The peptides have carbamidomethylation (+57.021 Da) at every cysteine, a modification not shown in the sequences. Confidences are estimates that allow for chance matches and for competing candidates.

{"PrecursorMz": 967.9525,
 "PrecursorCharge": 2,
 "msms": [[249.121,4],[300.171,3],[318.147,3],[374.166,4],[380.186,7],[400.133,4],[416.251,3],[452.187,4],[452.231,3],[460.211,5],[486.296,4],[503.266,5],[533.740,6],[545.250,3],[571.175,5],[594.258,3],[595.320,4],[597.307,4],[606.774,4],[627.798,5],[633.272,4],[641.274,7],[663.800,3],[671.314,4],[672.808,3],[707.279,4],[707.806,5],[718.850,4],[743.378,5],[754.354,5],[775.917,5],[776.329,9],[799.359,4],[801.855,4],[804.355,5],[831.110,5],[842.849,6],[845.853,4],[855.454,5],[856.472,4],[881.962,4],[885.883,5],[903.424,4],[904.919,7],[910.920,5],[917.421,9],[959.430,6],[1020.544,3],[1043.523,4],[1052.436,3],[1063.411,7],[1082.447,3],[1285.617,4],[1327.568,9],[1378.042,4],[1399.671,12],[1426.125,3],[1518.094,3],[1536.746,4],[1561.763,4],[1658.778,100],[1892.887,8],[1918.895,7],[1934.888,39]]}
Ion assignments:
mz,ion
595.320,y5
855.454,y7 +IF
671.314,y11(2+)
1561.763,y13 +YG
1658.778,y14 +P
903.424,y15(2+) +F
374.166,b3 +EFP
594.258,b5 +YG
801.855,b13(2+)
633.272,b6-H2O
885.883,b15-H2O(2+)
249.121,a2
959.430,prec-NH3(2+)
1934.888,prec
Leading candidate: EFPYGGEHYIFFDSVK
Certainty: highly likely
Mods: none | Formula: C94H123N19O26 | Explained intensity: 44% | Backbone bonds with an ion: 7 of 15 | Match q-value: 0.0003 | Observed mass: 1933.890 Da | Order taken from the database: Y4-G5, G6-Y9, I10-F11, F12-D13, S14-K16

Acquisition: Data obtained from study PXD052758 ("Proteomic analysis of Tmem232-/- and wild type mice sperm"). Taxon: Mus musculus. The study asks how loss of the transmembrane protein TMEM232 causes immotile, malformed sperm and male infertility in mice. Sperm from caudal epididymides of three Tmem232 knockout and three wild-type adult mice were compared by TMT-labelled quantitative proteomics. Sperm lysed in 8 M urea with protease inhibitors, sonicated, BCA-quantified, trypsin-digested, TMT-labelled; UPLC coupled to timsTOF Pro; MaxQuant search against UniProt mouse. Digestion of the proteins employed trypsin. Tandem mass spectra were obtained on timsTOF Pro. The peak lists were processed by MaxQuant, which moves fragments of known charge to their 1+ m/z.